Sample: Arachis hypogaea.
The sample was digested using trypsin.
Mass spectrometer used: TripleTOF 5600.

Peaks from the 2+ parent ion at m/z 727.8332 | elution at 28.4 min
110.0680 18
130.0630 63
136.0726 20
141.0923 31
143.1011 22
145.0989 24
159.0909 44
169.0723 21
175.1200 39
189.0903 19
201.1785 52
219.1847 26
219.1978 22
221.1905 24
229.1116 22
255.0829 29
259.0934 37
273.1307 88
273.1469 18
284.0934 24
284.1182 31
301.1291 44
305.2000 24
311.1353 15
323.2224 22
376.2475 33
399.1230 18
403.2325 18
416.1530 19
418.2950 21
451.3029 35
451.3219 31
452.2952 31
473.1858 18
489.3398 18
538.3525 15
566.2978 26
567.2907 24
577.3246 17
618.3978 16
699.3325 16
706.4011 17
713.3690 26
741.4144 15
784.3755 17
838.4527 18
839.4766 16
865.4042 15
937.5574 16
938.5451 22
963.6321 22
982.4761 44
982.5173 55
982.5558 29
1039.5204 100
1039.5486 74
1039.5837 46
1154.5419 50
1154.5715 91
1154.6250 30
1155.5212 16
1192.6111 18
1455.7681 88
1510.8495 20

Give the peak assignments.
175.1200 y1, 403.2325 y3, 566.2978 y4, 713.3690 y5, 982.5173 y8, 1039.5204 y9, 1154.5419 y10, 301.1291 b2, 416.1530 b3, 473.1858 b4, 399.1230 b3-NH3, 273.1307 a2, 159.0909 imm. W

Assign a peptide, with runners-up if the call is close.
NWDGPTAFYVER, very strong

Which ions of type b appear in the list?
b2, b3 and b4.

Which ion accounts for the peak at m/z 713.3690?
You are looking at y5 at m/z 713.3690, which corresponds to the last 5 residues (FYVER), charge 1+.

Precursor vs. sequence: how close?
That is an error of -7.4 ppm, since the calculated m/z is 727.8386.